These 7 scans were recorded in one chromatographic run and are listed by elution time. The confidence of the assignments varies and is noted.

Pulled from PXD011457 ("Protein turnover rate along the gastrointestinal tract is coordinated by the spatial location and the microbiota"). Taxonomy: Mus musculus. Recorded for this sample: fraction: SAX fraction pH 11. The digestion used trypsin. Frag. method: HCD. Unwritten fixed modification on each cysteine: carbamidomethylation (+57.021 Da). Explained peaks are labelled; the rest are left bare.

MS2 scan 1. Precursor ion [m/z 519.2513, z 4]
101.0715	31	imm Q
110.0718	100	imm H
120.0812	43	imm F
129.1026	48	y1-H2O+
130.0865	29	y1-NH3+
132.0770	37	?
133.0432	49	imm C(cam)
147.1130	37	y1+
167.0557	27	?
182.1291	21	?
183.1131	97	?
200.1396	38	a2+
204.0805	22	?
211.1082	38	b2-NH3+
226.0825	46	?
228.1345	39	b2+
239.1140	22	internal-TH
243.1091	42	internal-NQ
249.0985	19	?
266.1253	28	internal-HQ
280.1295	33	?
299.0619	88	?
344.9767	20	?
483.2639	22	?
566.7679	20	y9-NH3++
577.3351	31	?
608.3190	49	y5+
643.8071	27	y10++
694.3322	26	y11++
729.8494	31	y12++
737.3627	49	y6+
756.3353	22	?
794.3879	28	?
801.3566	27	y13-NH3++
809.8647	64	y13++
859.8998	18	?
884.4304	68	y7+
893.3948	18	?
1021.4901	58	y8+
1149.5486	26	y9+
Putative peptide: LNQVCATHQHFESRMSK picked at isotope +1
How sure: near certain
Protein match: Unconventional myosin-Ib (Myo1b, P46735)
Species: Mus musculus

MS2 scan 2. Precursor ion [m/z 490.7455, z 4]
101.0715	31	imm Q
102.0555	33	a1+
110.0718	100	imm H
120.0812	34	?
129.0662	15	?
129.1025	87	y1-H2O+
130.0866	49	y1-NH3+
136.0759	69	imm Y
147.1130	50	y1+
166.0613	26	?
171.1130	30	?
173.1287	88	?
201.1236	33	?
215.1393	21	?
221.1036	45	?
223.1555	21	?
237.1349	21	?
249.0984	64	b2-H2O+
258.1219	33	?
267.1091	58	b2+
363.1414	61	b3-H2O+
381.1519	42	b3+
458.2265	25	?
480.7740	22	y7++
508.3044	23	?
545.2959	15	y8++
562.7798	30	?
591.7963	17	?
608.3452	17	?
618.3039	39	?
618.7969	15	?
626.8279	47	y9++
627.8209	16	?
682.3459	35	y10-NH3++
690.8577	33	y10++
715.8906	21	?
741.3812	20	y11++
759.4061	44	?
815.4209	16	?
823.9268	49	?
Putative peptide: EHNPTQYEERMRIQK picked at isotope +1
How sure: near certain
Protein match: Integrin-linked kinase-associated serine/threonine phosphatase 2C (Ilkap, Q8R0F6)
Species: Mus musculus

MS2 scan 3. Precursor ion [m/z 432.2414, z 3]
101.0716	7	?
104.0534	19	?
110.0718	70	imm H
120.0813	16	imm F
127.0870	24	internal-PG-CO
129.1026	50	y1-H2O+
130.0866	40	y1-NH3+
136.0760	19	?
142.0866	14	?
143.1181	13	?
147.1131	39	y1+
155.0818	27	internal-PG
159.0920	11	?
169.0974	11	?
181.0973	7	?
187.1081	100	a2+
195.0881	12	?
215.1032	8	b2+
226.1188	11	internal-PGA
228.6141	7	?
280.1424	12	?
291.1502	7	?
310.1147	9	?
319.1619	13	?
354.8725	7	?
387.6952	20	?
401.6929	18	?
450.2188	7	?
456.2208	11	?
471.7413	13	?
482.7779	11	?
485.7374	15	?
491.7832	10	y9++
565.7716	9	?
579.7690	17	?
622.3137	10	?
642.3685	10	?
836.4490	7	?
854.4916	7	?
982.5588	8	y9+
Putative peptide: DVPGAGPLRFHK picked at isotope +1
How sure: likely

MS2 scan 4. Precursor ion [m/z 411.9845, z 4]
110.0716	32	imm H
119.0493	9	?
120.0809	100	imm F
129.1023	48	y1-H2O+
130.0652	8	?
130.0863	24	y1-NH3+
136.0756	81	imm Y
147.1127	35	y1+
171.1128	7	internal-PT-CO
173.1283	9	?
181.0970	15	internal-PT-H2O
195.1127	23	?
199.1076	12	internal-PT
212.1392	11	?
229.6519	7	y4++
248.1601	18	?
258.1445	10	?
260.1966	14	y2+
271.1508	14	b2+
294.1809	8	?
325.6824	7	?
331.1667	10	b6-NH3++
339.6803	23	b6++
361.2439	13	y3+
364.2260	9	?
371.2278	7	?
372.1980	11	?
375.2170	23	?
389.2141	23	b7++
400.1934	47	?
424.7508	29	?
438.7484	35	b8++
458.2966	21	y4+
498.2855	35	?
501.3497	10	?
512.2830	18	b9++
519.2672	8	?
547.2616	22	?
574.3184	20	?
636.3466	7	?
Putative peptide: NRGGRHVVFYPTLK picked at isotope +1
How sure: near certain
Protein match: Chitinase domain-containing protein 1 (Chid1, Q922Q9)
Species: Mus musculus

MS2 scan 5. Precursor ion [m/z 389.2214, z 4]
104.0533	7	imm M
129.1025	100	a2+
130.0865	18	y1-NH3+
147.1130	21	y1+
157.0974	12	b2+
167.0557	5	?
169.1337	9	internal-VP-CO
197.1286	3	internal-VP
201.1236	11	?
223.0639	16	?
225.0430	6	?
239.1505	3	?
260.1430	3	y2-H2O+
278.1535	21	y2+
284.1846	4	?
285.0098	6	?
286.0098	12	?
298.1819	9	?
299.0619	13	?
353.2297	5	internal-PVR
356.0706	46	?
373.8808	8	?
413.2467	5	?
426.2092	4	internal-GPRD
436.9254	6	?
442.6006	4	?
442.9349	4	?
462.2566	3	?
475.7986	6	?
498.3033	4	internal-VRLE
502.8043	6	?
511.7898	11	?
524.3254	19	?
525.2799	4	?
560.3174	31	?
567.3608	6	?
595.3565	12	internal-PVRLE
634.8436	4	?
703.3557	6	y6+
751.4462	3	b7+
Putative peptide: GVPVRLEVGPRDMK picked at isotope +1
How sure: very likely
Protein match: Bifunctional glutamate/proline--tRNA ligase (Eprs1, Q8CGC7)
Species: Mus musculus

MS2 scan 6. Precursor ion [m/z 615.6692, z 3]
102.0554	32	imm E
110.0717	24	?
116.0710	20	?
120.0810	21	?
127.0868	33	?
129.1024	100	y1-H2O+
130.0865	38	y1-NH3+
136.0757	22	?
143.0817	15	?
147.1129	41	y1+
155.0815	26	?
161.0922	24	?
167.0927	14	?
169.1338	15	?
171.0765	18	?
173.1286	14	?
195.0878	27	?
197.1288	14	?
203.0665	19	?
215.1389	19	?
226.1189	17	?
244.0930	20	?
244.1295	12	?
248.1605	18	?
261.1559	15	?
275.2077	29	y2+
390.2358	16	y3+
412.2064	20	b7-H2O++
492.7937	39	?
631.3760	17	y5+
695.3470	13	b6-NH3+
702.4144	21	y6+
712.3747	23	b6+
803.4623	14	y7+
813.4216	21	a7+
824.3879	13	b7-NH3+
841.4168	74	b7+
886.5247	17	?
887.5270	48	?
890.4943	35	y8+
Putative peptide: QARLENELSTALQDKK picked at isotope +1
How sure: near certain
Protein match: Nuclear mitotic apparatus protein 1 (Numa1, E9Q7G0)
Species: Mus musculus

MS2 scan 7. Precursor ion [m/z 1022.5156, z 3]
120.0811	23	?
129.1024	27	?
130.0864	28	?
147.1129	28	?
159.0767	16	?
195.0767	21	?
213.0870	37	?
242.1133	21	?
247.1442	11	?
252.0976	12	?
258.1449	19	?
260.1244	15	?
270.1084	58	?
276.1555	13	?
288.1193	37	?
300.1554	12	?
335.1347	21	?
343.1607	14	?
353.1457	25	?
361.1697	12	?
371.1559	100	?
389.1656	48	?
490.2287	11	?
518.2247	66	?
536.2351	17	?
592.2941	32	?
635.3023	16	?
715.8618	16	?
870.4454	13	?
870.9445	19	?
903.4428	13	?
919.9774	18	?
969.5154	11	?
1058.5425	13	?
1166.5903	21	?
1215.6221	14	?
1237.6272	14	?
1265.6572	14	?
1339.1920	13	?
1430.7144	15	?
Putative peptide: no reliable match